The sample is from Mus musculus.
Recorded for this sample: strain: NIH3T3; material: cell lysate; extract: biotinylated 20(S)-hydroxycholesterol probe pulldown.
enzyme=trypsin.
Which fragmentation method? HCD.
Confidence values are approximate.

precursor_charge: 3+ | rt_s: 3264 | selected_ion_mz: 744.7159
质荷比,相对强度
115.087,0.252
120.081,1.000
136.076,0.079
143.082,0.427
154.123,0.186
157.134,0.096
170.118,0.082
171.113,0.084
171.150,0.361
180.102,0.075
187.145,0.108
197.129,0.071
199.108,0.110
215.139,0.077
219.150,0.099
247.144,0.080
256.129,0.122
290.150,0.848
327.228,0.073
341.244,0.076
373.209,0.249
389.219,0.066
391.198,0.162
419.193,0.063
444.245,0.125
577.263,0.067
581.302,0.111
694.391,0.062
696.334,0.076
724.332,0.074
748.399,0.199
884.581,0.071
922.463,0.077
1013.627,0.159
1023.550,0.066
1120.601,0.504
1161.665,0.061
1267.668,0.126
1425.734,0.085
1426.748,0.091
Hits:
- [+43.0058]-VFVPTGYSAFPSEILHAPEK 85%
Mods: carbamylation on the N-terminus
Elemental formula: C105H154N24O30
Intensity explained: 72%
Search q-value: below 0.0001
Protein: Epoxide hydrolase 1 (Ephx1, Q9D379)
Location: 392-411
Residues the ladder does not order: P4-Y7, S8-A9, S12-I14, P18-K20
Marked peaks: y3+ at 373.209, y4+ at 444.245, y5+ at 581.302, y6+ at 694.391, y9+ at 1023.550, y10+ at 1120.601, y11+ at 1267.668, y13+ at 1425.734, y17++ at 922.463, b1+ at 143.082, b2+ at 290.150, b3+ at 389.219, a1+ at 115.087, internal-PT-CO at 171.113, internal-VP at 197.129, internal-PT at 199.108, internal-FV-CO at 219.150, internal-FV at 247.144, internal-PTG at 256.129, internal-PTGY at 419.193, internal-PTGYSA at 577.263, imm. F at 120.081, imm. Y at 136.076, y13+ 13C at 1426.748